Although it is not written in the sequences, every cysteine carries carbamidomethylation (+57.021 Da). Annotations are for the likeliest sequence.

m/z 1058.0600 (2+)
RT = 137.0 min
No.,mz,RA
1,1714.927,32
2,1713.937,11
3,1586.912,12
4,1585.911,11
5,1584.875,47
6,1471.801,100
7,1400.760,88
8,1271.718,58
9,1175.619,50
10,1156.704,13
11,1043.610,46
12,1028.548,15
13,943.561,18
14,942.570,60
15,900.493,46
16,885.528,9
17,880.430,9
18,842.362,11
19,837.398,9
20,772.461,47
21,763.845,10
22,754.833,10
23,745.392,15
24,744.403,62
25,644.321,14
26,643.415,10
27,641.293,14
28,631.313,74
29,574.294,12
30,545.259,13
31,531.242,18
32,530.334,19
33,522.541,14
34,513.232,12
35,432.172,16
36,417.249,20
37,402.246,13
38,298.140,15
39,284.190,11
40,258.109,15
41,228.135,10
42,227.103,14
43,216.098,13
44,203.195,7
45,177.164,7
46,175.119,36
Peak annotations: 175.119 y1; 216.098 int SQ; 258.109 int QE; 417.249 y3; 432.172 int SSQE; 513.232 b5-H2O; 530.334 y4; 531.242 b5; 643.415 y5; 644.321 b6; 772.461 y6; 885.528 y7; 942.570 y8; 1043.610 y9; 1156.704 y10; 1271.718 y11; 1400.760 y12; 1471.801 y13; 1584.875 y14; 1713.937 y15
Likeliest peptide: VSSQELAEDLTGIEILLER, 99%
Bond coverage: 14 of 18; Order taken from the database: V1-Q4, L17-E18

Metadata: Sampled organism(s): Homo sapiens. The peptide ions were fragmented by HCD.